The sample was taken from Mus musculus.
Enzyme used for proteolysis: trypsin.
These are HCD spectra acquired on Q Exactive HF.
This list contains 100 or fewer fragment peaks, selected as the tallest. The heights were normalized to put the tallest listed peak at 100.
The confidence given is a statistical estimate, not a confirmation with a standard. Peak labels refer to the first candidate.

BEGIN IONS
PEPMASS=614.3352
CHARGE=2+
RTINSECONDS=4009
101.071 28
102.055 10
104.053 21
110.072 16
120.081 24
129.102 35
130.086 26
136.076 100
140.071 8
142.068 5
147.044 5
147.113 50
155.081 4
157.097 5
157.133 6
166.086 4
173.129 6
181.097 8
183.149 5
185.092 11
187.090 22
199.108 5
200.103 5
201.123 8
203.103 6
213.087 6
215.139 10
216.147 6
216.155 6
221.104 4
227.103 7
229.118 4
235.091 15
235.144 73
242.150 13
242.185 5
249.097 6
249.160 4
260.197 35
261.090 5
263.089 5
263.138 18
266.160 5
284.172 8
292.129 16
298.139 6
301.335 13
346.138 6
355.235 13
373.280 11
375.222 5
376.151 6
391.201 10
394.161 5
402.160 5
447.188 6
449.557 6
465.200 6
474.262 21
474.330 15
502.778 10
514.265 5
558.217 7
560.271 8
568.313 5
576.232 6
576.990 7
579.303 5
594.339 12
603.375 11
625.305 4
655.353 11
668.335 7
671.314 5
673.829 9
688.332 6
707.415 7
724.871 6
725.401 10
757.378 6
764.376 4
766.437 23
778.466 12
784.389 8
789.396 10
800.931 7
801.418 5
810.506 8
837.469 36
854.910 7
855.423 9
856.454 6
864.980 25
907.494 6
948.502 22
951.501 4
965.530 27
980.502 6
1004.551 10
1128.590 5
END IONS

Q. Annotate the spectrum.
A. y1+ +K 147.113, y2+ +L 260.197, y3+ +I 373.280, y4+ +T 474.330, y5+ +E 603.375, y6+ +Y 766.437, y7+ +A 837.469, y8+ +Q 965.530, y9+ +Y 1128.590, b2+ +VY 263.138, b3+ +Q 391.201, b5+ +AY 625.305, y1-H2O+ 129.102, y1-NH3+ 130.086, y2-H2O+ 242.185, y8-NH3+ 948.502, y8-H2O++ 474.262, a2+ 235.144, int(QA) 200.103, int(TI) 215.139, int(YQ) 292.129, int(YET-H2O) 376.151, int(YET) 394.161, int(AYET) 465.200, imm. Q 101.071, imm. E 102.055, imm. Y 136.076

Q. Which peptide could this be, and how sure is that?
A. VYQAYETILK
Certainty: 0.99
Other possibilities: none

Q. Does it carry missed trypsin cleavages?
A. None.

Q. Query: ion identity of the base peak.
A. m/z 136.076 represents imm. Y, namely the immonium ion of tyrosine.

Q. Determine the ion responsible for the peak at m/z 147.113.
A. m/z: 147.113 | Ion: y1+ | Description: the last residue (K), charge 1+

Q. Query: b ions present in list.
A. b2, b3 and b5.